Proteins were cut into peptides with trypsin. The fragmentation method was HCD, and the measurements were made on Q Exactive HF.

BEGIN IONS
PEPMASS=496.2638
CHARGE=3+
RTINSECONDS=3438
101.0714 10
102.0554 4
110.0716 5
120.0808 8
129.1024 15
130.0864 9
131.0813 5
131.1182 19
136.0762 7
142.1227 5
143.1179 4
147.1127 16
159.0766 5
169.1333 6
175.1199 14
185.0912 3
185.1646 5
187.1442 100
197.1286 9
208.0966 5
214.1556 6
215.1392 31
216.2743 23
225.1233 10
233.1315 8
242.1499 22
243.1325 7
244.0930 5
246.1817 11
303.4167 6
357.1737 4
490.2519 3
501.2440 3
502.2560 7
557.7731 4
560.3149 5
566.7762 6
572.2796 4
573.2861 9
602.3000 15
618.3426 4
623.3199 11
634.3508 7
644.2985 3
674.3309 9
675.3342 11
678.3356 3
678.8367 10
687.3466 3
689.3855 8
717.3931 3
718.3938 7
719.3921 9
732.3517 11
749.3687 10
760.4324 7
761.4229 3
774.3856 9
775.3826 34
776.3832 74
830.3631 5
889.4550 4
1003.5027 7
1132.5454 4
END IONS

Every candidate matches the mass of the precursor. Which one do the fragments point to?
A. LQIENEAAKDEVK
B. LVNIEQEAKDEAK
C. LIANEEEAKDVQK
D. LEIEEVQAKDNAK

A

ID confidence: 99%
Peak labels:
imm(Q) 101.0714
imm(E) 102.0554
y1-H2O 129.1024
y1-NH3 130.0864
y1 147.1127
a2 214.1556
b2-NH3 225.1233
b2 242.1499
y2 246.1817
internal IEN 357.1737
y4 490.2519
y9++ 502.2560
y10-H2O++ 557.7731
y10++ 566.7762
y5 618.3426
y11++ 623.3199
y12-H2O++ 678.3356
y12-NH3++ 678.8367
y12++ 687.3466
y6 689.3855
y8 889.4550
y9 1003.5027
y10 1132.5454